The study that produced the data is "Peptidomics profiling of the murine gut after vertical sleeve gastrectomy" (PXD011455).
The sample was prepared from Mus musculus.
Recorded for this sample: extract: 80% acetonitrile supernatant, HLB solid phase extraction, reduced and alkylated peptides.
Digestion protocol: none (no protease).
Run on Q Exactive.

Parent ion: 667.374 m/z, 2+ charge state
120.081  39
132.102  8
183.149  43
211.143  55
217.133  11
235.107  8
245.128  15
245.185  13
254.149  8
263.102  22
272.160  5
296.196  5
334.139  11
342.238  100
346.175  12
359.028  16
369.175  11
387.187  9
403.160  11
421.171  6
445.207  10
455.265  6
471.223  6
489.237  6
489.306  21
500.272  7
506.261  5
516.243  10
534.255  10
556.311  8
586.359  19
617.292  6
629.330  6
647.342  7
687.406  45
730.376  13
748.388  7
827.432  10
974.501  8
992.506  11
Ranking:
1. FDASLLTPFPLL	firm
Mods: none; Molecular formula: C66H100N12O17; Intensity explained: 88%; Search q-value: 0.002; Precursor neutral mass: 1332.733 Da
Annotated peaks: 342.238 y3 | 211.143 internal PL | 687.406 y6 | 183.149 internal PL-CO | 120.081 imm(F) | 263.102 b2 | 489.306 y4 | 586.359 y5 | 245.128 internal PF | 245.185 y2 | 730.376 b7-H2O | 346.175 internal TPF | 217.133 internal PF-CO | 992.506 b9 | 334.139 b3 | 403.160 b4-H2O | 534.255 b5 | 516.243 b5-H2O | 827.432 b8-H2O | 387.187 internal DASL | 235.107 a2 | 254.149 internal ASL-H2O | 132.102 y1 | 974.501 b9-H2O | 748.388 b7 | 647.342 b6 | 629.330 b6-H2O | 455.265 internal PFPL | 421.171 b4 | 272.160 internal ASL | 506.261 a5